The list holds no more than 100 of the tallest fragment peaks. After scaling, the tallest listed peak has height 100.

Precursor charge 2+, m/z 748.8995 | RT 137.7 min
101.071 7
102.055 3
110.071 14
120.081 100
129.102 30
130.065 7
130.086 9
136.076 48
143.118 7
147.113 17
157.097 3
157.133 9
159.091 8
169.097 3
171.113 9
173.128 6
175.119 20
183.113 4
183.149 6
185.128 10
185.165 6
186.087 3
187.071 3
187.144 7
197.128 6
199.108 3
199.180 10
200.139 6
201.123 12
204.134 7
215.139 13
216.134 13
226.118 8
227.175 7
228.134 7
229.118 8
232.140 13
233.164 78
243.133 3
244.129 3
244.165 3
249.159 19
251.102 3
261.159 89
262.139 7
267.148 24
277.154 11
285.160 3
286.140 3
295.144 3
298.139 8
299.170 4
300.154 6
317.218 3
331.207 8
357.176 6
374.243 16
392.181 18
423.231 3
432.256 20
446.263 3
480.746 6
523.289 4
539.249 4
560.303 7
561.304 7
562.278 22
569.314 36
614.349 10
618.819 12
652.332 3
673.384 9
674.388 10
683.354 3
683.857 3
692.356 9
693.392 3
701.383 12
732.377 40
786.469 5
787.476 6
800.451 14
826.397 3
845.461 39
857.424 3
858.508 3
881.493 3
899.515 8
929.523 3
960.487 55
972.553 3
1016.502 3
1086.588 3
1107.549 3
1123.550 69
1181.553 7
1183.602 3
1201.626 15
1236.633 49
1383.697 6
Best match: LFLYDLYHTVGR
Match probability: 0.99
Molecular formula: C72H105N17O18 | Calculated mass: 1495.7823 Da | Precursor mass error: +1.4 ppm | Measured neutral mass: 1495.784 Da | Order not fixed by the main ion series: none
Assigned peaks:
110.071,Imm-H
120.081,Imm-F
129.102,internal-VG-CO
136.076,Imm-Y
157.097,internal-VG
173.128,internal-TV-CO
175.119,y1
183.113,internal-TV-H2O
201.123,internal-TV
229.118,internal-DL
232.140,y2
233.164,a2
249.159,internal-LY-CO
261.159,b2
277.154,internal-LY
331.207,y3
374.243,b3
392.181,internal-LYD
423.231,y7++
432.256,y4
480.746,y8++
539.249,internal-FLYD
562.278,y9++
569.314,y5
618.819,y10++
652.332,b5
683.354,y11-H2O++
683.857,y11-H2O++ M+1
692.356,y11++
732.377,y6
845.461,y7
960.487,y8
1123.550,y9
1236.633,y10
1383.697,y11

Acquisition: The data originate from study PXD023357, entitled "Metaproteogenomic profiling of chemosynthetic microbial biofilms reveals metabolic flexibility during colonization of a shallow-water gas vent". The sample: organism: microbial mat metagenome (Epsilon- and Gammaproteobacteria); material: filamentous microbial biofilm; setting: shallow-water marine gas vent, about 3 m depth; extract: total protein, Laemmli buffer and urea, in-gel trypsin digest; method: label-free nanoLC-MS/MS, C18, Q Exactive HF, data-dependent acquisition. Digestion protease: trypsin.